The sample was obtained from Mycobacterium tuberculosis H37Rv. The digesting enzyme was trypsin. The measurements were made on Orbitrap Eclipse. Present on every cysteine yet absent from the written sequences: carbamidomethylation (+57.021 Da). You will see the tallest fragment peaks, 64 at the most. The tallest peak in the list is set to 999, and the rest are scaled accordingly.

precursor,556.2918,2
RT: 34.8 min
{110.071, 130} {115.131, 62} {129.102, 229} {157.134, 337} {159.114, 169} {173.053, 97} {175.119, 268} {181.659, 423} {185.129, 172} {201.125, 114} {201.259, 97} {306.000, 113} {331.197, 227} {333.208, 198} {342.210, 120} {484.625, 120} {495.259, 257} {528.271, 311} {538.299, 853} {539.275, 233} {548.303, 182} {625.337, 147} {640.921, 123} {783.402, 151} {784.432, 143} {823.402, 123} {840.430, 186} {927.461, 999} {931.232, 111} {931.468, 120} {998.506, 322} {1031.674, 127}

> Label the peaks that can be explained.
175.119	y1
538.299	y4
625.337	y5
783.402	y7
840.430	y8
927.461	y9
998.506	y10
185.129	b2
823.402	y8-17
157.134	a2
201.125	internal TV

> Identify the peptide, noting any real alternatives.
IASGGTSTVYR (99%)

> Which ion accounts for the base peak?
That peak, m/z 927.461, is y9: the last 9 residues (SGGTSTVYR), charge 1+.

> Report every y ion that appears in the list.
y1, y4, y5, y7, y8, y9 and y10.